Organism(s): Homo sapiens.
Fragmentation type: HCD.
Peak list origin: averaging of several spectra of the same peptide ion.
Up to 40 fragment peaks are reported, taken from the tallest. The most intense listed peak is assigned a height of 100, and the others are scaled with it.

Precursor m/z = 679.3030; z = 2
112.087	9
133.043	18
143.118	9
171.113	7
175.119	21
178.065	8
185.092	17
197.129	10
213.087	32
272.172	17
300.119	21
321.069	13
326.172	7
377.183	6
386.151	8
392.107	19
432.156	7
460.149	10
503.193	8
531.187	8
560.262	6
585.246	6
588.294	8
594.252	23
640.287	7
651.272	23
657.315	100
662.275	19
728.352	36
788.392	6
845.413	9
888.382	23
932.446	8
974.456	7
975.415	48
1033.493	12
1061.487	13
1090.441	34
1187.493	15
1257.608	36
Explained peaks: 112.087 is immonium R-NH3 | 133.043 is immonium C(cam) | 143.118 is a2+ | 171.113 is b2+ | 175.119 is y1+ | 185.092 is internal PD-CO | 213.087 is internal PD | 272.172 is y2+ | 300.119 is internal PDS | 386.151 is internal PC(cam)Q | 460.149 is internal PDSC(cam) | 531.187 is internal PDSC(cam)A | 560.262 is y4+ | 585.246 is y10-H2O++ | 594.252 is y10++ | 640.287 is y5-NH3+ | 657.315 is y5+ | 728.352 is y6+ | 888.382 is y7+ | 975.415 is y8+ | 1090.441 is y9+ | 1187.493 is y10+
Candidate sequences:
1) VAPDSC(cam)APC(cam)QPR, probability 99%
Modified residues: carbamidomethylation on C6 and carbamidomethylation on C9; Molecular formula: C54H88N18O19S2; Theoretical neutral mass: 1356.5915 Da; Matched intensity: 68%; Source protein: Keratin, type II cuticular Hb5 (KRT85, P78386); Protein positions: 481-492; Residues the ladder does not order: V1-A2, C9-Q10